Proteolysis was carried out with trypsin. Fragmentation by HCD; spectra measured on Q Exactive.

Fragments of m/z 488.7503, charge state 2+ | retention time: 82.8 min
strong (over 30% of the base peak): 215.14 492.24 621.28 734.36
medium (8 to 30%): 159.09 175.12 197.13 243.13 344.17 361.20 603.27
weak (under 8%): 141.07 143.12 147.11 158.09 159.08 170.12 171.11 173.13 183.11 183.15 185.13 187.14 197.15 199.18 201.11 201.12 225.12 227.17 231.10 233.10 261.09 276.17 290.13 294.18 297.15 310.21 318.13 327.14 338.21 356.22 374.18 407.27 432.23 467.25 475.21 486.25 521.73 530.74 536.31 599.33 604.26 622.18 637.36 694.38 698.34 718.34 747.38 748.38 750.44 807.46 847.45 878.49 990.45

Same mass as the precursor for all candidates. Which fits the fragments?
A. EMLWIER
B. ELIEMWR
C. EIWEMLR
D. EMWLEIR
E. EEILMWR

Option B, ELIEMWR. Compare the matched b and y ions: 4 for A, 8 for B, 4 for C, 3 for D and 4 for E.

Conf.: 99%
Peak assignments: 621.28 (y(4)) | 734.36 (y(5)) | 492.24 (y(3)) | 215.14 (a(2)) | 175.12 (y(1)) | 243.13 (b(2)) | 361.20 (y(2)) | 603.27 (y(4)-H2O) | 344.17 (y(2)-NH3) | 159.09 (imm. W) | 225.12 (b(2)-H2O) | 475.21 (y(3)-NH3) | 199.18 (LI-CO internal) | 338.21 (b(3)-H2O) | 290.13 (MW-CO internal) | 158.09 (y(1)-NH3) | 318.13 (MW internal) | 847.45 (y(6)) | 233.10 (EM-CO internal) | 374.18 (IEM internal) | 261.09 (EM internal) | 467.25 (b(4)-H2O) | 227.17 (LI internal) | 356.22 (b(3))